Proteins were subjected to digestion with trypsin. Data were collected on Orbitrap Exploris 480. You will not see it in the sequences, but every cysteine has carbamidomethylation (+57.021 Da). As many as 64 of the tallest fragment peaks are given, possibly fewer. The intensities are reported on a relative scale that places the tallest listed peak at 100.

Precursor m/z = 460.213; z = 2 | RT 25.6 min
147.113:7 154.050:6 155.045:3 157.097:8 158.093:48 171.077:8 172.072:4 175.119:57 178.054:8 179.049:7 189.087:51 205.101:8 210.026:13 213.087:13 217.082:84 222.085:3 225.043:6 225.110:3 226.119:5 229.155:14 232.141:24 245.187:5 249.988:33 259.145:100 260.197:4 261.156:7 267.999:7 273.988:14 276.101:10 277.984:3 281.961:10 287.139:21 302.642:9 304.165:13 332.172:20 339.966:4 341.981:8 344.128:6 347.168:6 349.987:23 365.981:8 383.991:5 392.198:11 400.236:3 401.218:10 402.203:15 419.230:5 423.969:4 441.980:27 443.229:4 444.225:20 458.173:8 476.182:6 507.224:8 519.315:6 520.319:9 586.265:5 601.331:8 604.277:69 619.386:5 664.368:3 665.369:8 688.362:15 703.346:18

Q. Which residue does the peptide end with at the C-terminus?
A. Residue: lysine (K).

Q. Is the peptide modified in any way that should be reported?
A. Nope.

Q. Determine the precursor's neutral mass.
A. Computed: 918.411 Da. Method: (m/z − 1.00728) × 2.

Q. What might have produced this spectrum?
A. SEVPDMNK (prob. 0.99)

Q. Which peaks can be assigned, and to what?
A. y1 147.113; a2 189.087; b2 217.082; y2 261.156; y5^2 302.642; int(PDM) 344.128; y3 392.198; int(PDMN) 458.173; y4 507.224; y5-18 586.265; y5 604.277; y6 703.346